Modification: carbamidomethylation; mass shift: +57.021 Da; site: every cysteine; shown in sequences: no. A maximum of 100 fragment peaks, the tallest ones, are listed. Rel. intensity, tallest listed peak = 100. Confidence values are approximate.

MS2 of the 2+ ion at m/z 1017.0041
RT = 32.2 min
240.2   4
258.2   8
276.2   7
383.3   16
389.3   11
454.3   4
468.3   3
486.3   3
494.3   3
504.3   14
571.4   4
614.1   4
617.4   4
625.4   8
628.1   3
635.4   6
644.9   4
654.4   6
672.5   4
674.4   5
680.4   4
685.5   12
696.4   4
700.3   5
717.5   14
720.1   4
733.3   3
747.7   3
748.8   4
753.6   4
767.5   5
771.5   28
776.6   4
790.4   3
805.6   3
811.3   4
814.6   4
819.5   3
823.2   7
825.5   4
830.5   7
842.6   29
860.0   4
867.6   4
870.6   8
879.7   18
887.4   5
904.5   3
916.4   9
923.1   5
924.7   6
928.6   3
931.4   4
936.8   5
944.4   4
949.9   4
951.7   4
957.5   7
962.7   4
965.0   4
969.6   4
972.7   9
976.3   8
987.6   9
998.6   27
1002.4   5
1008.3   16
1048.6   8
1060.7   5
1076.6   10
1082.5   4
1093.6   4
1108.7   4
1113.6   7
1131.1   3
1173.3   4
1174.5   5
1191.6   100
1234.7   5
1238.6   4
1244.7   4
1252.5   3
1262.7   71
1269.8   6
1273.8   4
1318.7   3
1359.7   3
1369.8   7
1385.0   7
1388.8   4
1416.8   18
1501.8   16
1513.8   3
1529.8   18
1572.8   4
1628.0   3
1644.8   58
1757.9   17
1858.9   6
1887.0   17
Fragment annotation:
389.3 → y3
504.3 → y4
617.4 → y5
674.4 → y6
771.5 → y7
842.6 → y8
957.5 → y9
1113.6 → y11
1269.8 → y12
635.4 → y12^2
923.1 → y17^2
951.7 → y18^2
1076.6 → b10
1191.6 → b11
1262.7 → b12
1359.7 → b13
1416.8 → b14
1529.8 → b15
1644.8 → b16
1887.0 → b18
486.3 → y4-H2O
753.6 → y7-H2O
825.5 → y8-NH3
1174.5 → b11-NH3
1244.7 → b12-H2O
1048.6 → a10
1234.7 → a12
1388.8 → a14
1501.8 → a15
1858.9 → a18
879.7 → y16^2 or b17^2
1757.9 → y16 or b17
1008.3 → prec-H2O^2
Call: MGSPYLDRGVDAPGIDLEK
Certainty: confident
Mods: none
Mass error: +0.1 ppm
Intensity explained: 60%
Cleavages seen: 12 of 18
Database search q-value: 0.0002
Order not fixed by the main ion series: S3-D7, G9-V10, L17-E18

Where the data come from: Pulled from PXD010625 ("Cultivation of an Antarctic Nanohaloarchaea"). Sample details: run type: fraction series; organism: Candidatus Nanohaloarchaeum antarcticus with Halorubrum lacusprofundi (enrichment co-culture); material: cells (whole cell protein extract); extract: SDS-PAGE gel slice, in-gel trypsin digest; fraction: gel slice 95-175 kDa. Enzyme used for proteolysis: trypsin. What were the spectra measured on? Orbitrap Fusion Lumos. Fragments were measured at unit resolution, so match them within 0.5 m/z.